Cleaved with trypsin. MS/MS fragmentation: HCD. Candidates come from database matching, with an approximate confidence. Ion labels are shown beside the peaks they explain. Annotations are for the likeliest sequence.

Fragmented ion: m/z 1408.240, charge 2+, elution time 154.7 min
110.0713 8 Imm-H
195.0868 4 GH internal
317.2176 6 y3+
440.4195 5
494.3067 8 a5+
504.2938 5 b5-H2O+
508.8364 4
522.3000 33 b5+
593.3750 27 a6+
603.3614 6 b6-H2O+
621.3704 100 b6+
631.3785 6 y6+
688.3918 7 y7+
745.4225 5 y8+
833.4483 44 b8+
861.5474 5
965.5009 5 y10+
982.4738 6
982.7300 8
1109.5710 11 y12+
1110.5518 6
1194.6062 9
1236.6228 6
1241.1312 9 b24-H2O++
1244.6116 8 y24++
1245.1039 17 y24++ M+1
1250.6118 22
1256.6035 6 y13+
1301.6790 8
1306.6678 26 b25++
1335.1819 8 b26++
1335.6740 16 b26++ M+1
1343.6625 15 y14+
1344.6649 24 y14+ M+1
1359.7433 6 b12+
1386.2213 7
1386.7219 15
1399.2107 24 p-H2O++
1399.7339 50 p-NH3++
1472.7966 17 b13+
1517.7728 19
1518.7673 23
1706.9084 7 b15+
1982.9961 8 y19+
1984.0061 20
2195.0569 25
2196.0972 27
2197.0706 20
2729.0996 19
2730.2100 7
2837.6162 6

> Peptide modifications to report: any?
None.

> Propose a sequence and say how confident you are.
TLIGHVPDQREIISFGSGYGGNSLLGK, probability 99%

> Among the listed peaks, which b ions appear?
b5, b6, b8, b12, b13, b15, b25 and b26.

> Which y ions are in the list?
y3, y6, y7, y8, y10, y12, y13, y14, y19 and y24.

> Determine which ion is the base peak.
Peak at m/z 621.3704, assigned b6+: the first 6 residues (TLIGHV), charge 1+.